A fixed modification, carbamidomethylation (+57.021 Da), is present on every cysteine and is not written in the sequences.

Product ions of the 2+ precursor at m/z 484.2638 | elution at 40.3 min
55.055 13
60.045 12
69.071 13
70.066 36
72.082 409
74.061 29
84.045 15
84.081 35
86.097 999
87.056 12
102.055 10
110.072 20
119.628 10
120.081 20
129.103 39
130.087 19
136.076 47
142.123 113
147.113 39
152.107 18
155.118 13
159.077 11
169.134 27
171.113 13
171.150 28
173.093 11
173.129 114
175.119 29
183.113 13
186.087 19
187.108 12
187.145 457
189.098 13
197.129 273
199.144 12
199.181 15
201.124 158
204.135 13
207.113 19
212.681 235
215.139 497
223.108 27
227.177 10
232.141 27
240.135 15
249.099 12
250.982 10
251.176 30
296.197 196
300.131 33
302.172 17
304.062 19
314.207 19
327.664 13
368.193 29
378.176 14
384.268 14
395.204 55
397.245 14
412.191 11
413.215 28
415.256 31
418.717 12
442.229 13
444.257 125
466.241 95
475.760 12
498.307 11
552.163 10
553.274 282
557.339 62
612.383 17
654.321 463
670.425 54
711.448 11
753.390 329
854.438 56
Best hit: ITVTSAYGR (0.99)
Chemical formula: C42H70N12O14; Calculated mass: 966.5134 Da; Intensity explained: 77%; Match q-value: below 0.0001; Protein match: 5-methyltetrahydropteroyltriglutamate--homocysteine S-methyltransferase (CNAG_01890, J9VXF1); Location: 242-250; Protein's organism: Cryptococcus neoformans
Marked peaks:
60.045 imm S
72.082 imm V
74.061 imm T
86.097 imm L/I
136.076 imm Y
159.077 internal SA
173.129 internal TV-28
175.119 y1
183.113 internal TV-18
187.145 a2
197.129 b2-18
201.124 internal TV
215.139 b2
232.141 y2
296.197 b3-18
302.172 internal TVT
314.207 b3
327.664 y6(2+)
368.193 y7-18(2+)
378.176 y3-17
395.204 y3
397.245 b4-18
415.256 b4
418.717 y8-18(2+)
466.241 y4
553.274 y5
654.321 y6
753.390 y7
854.438 y8

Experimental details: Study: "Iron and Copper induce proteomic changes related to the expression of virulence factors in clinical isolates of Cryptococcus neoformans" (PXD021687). Organism: Cryptococcus neoformans VNI. The sample: strain: clinical isolate 2807 (VNI); material: cytoplasmic protein extract of yeast cells; medium: minimal medium. The protein sample was treated with trypsin for digestion. Instrument | Q Exactive HF.